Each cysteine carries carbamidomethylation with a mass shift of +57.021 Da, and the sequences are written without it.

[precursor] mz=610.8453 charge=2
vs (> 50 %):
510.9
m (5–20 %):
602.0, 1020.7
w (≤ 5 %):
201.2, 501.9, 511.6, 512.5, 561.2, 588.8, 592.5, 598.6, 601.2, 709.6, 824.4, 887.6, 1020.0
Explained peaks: b2 (201.2), y10++ (510.9), parent-H2O++ (602.0), y7 (709.6), y8 (824.4), y10 (1020.7)
Suggested sequence: VTPVDGLEGTVK[Label:13C(6)]
Confidence in the match: 90%
Also possible: none found
Modified residues: a heavy SILAC label on K12; Monoisotopic mass: 1219.6755 Da; Mass error: +0.4 ppm; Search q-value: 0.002; Protein: Dihydrolipoyl dehydrogenase, mitochondrial (LPD1, P09624); Protein's organism: Saccharomyces cerevisiae; Observed mass: 1219.676 Da; Order not shown by the fragments: V1-T2, P3-V4, G6-K12

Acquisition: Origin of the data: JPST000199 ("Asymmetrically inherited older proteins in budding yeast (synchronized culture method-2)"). The sample analysed here came from Saccharomyces cerevisiae. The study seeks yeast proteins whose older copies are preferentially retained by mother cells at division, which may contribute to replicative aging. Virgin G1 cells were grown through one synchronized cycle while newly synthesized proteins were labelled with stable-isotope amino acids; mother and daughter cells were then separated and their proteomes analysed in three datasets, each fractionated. The sample: run type: fraction series; material: daughter cells; time: one synchronized cell cycle from virgin G1 cells; fraction: 4. Digested with trypsin. Acquired on LTQ Orbitrap. Fragment m/z values are accurate only to about 0.5.